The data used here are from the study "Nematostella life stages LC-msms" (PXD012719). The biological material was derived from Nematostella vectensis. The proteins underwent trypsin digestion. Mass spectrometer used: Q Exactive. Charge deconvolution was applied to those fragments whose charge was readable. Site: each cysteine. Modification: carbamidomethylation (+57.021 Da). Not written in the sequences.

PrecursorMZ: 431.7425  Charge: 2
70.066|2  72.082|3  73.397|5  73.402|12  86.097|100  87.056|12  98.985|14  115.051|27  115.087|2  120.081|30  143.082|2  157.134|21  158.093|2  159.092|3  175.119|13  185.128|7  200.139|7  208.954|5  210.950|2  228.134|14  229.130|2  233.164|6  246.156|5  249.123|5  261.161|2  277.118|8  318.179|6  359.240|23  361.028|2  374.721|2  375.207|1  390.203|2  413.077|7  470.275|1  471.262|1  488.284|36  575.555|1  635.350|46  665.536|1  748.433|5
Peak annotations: 86.097 imm. L/I; 635.350 y5; 488.284 y4; 120.081 imm. F; 115.051 b1; 359.240 y3; 157.134 int. LA-CO; 228.134 b2; 175.119 y1; 87.056 a1; 277.118 int. FE; 185.128 int. LA; 200.139 a2; 233.164 int. LF-CO; 318.179 y5++; 246.156 y2; 748.433 y6; 249.123 int. FE-CO; 390.203 int. LFE; 229.130 y2-NH3; 158.093 y1-NH3; 261.161 int. LF; 374.721 y6++; 471.262 y4-NH3; 375.207 b3; 470.275 y4-H2O
Best candidate: (carb)-ALFELAR
Confidence: 90%
Competing matches: none in contention
Elemental formula: C39H63N11O11
Theoretical neutral mass: 861.4709 Da
Intensity explained: 86%
Cleavages seen: 6 of 6
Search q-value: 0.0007
Protein match: Nuclear autoantigenic sperm protein (NEMVEDRAFT_v1g245662, A7SJG6)
Location: 78-84
Precursor neutral mass: 861.470 Da